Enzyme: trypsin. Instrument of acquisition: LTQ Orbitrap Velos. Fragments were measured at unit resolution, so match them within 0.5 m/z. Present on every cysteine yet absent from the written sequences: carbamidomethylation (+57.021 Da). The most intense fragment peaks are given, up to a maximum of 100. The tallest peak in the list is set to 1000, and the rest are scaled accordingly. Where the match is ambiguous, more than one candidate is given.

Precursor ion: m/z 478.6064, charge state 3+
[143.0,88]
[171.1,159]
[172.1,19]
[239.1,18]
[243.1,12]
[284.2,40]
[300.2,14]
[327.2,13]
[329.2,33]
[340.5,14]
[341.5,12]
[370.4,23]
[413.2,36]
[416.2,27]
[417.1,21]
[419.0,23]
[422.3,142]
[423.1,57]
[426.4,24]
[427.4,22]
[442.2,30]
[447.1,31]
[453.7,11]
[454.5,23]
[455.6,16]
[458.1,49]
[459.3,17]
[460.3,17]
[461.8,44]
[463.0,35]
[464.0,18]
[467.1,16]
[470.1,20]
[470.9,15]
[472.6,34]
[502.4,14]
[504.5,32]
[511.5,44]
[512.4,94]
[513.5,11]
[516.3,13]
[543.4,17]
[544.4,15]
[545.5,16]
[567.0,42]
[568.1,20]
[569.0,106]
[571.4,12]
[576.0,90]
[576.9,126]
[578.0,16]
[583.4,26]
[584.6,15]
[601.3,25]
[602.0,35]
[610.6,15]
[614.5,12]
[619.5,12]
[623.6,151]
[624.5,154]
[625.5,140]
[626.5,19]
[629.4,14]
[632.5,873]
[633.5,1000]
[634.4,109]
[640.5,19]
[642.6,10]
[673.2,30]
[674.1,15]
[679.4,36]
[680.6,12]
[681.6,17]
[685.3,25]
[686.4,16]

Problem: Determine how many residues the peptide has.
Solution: It contains 14 residues.

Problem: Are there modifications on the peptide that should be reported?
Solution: The answer is no.

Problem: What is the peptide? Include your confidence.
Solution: DALIVKEPGGLGHK [99%]

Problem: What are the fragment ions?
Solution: y2^2 (143.0) | y3^2 (171.1) | y2 (284.2) | b4 (413.2) | y9^2 (461.8) | b5 (512.4) | b5 13C (513.5) | b12^2 (576.0) | b6-NH3 (623.6) | y12^2 (624.5)

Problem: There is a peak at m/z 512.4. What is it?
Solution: Peak m/z 512.4 -> b5: the first 5 residues (DALIV), charge 1+.

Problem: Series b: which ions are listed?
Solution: b4, b5 and b12.

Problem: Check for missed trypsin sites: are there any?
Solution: 1, after K6.